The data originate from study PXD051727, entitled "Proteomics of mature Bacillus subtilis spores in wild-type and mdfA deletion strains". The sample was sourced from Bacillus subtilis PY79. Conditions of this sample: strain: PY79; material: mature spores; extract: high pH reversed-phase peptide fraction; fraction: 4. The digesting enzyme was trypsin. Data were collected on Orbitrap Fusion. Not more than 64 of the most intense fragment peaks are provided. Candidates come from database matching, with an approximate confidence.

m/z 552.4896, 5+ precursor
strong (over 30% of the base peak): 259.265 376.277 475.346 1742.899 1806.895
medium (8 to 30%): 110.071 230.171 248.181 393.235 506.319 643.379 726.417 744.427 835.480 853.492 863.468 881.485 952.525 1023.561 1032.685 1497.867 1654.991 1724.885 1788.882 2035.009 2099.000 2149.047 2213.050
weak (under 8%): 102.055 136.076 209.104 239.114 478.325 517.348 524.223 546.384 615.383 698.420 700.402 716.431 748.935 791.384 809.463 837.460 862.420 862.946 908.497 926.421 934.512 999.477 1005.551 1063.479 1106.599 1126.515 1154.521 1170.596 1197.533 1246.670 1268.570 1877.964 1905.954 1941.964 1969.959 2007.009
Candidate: [+229.1629]-YIHTHAAM[+15.9949]LHRDDYENAVK[+229.1629] - 99%
Modified residues: a TMT 6/10/11-plex tag on the N-terminus, oxidation on M8 and a TMT 6/10/11-plex tag on K19 | Theoretical neutral mass: 2757.4063 Da | Error: +1.9 ppm | Intensity explained: 70% | Precursor neutral mass: 2757.412 Da
Ion assignments:
| m/z | ion |
|---|---|
| 376.277 | y_1 |
| 1806.895 | b_13 |
| 1742.899 | y_13-CH4SO |
| 475.346 | y_2 |
| 1788.882 | b_13-H2O |
| 643.379 | b_3 |
| 110.071 | imm. H |
| 506.319 | b_2 |
| 230.171 | whole tag |
| 744.427 | b_4 |
| 881.485 | b_5 |
| 952.525 | b_6 |
| 853.492 | a_5 |
| 726.417 | b_4-H2O |
| 393.235 | b_1 |
| 2149.047 | b_16-CH4SO |
| 1023.561 | b_7 |
| 863.468 | b_5-H2O |
| 2213.050 | b_16 |
| 2035.009 | b_15-CH4SO |
| 2099.000 | b_15 |
| 546.384 | y_3 |
| 136.076 | imm. Y |
| 1969.959 | b_14 |
| 1170.596 | b_8 |
| 1106.599 | b_8-CH4SO |
| 615.383 | a_3 |
| 478.325 | a_2 |
| 934.512 | b_6-H2O |
| 1905.954 | b_14-CH4SO |
| 102.055 | imm. E |
| 239.114 | int HT |
| 1005.551 | b_7-H2O |
| 524.223 | int HRDD |
| 1941.964 | a_14 |
| 716.431 | a_4 |
| 209.104 | int HA |